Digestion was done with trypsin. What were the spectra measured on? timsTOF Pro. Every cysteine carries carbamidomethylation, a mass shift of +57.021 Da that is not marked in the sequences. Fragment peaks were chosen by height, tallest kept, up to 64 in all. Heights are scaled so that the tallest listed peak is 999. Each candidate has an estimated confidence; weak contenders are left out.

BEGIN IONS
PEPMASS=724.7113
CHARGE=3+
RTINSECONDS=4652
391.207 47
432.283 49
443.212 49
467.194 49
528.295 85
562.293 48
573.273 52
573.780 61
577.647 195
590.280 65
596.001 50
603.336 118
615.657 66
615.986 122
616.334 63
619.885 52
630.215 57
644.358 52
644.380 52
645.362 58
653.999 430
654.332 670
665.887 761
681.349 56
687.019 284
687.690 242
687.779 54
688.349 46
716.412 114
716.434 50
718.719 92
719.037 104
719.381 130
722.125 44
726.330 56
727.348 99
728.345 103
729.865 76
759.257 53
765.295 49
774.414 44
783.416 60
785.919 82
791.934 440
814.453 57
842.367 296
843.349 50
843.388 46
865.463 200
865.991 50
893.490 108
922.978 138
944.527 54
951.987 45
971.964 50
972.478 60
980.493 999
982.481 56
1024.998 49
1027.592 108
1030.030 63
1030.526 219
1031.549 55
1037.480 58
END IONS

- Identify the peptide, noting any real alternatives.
  LVDDFHDFRPTILTMVPR (prob. 99%)

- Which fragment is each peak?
  y16++ = 980.493 | y11++ = 665.887 | y16+++ M+1 = 654.332 | y13++ = 791.934 | y16+++ = 653.999 | b7 = 842.367 | y17+++ = 687.019 | y14++ = 865.463 | y15++ = 922.978 | y15+++ M+1 = 615.986 | y5 = 603.336 | y6 = 716.412 | y9 = 1027.592 | precursor-NH3+++ = 719.037 | b6 = 727.348 | precursor-H2O+++ = 718.719 | y15+++ = 615.657 | b5 = 590.280 | y17++ = 1030.030 | y13-NH3++ = 783.416 | b9++ = 573.273 | y16-NH3++ = 971.964 | b4 = 443.212